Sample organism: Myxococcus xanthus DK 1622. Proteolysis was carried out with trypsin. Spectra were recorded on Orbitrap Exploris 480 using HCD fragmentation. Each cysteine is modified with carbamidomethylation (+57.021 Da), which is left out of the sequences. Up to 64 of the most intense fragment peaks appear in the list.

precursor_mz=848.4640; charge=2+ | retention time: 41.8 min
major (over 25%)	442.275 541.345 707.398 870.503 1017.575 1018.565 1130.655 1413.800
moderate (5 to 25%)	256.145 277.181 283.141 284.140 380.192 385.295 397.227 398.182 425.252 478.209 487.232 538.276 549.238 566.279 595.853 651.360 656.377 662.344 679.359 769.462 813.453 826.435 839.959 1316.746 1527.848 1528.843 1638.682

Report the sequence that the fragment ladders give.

For the precursor at m/z 848.4640 in charge state 2+, the neutral mass is 1694.913 Da.

Beginning at water plus a proton (19.018), read the y ions from the C-terminus:
y ion 442.275: +423.257 = a gap, left open
y ion 541.345: +99.070 = V
y ion 656.377: +115.032 = D
y ion 769.462: +113.085 = L/I
y ion 870.503: +101.041 = T
y ion 1017.575: +147.072 = F
y ion 1130.655: +113.080 = L/I
y ion 1316.746: +186.091 = W
y ion 1413.800: +97.054 = P
y ion 1527.848: +114.048 = N
Mass difference, last y ion to MH+: 168.07 = a gap, perhaps A + P

Reading the b ions from the N-terminus, with a proton (1.007) as the start:
b ion 283.141: +282.134 = a gap, left open
b ion 380.192: +97.051 = P
b ion 566.279: +186.087 = W
b ion 679.359: +113.080 = L/I
b ion 826.435: +147.076 = F

These steps get as far as [168.07]NPWLFTLDV[423.257], leaving the gaps open. I and L are not distinguished.

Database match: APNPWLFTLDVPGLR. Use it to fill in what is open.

168.07 Da is AP, whose residues add up to 168.090.
423.257 Da is PGLR, whose residues add up to 423.259.
The peptide's calculated mass is 1694.914 Da.

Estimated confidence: 99%
Fragment assignments: 256.145 PW-CO internal, 283.141 b3, 284.140 PW internal, 380.192 b4, 397.227 PWL internal, 398.182 NPW internal, 425.252 y4-NH3, 442.275 y4, 538.276 a5, 541.345 y5, 549.238 b5-NH3, 566.279 b5, 651.360 a6, 656.377 y6, 679.359 b6, 707.398 y12 2+, 769.462 y7, 826.435 b7, 839.959 precursor-NH3 2+, 870.503 y8, 1017.575 y9, 1130.655 y10, 1316.746 y11, 1413.800 y12, 1527.848 y13, 1528.843 y13 isotope